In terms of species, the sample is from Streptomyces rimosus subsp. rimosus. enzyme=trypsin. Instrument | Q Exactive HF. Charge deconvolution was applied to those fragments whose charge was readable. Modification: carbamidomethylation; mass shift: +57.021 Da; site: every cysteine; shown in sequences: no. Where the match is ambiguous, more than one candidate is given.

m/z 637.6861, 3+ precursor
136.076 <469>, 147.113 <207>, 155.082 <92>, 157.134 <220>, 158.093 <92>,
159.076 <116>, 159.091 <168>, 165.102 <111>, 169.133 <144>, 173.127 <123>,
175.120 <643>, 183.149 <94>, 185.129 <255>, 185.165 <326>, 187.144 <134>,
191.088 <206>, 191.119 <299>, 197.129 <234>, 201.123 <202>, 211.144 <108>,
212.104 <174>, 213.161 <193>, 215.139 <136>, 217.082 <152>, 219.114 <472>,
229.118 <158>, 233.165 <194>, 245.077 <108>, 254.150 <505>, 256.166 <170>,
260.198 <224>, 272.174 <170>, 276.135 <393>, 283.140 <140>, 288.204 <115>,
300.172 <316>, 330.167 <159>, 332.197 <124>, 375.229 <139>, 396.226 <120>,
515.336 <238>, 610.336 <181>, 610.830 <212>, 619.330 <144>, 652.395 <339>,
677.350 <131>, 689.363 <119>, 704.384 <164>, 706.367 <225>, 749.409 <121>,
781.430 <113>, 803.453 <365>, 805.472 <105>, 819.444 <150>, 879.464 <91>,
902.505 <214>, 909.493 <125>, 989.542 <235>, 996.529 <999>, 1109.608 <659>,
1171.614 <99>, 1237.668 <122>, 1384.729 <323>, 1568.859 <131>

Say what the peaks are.
175.12,y1
288.20,y2
515.34,y5
652.40,y6
781.43,y7
909.49,y8
996.53,y9
1109.61,y10
1237.67,y11
619.33,y11²⁺
1384.73,y12
749.41,y13²⁺
1568.86,y14
159.08,b2
158.09,y1-NH3
610.34,y11-H2O²⁺
610.83,y11-NH3²⁺
254.15,b3-H2O
396.23,b5-H2O
256.17,int LAA
332.20,int ALF

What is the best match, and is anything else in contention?
GTLAALFQLSQEHGAVLR - 0.99

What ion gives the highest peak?
m/z 996.529 represents y9, namely the last 9 residues (SQEHGAVLR), charge 1+.

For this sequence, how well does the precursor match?
The m/z calculates to 637.6864, so the error is -0.5 ppm.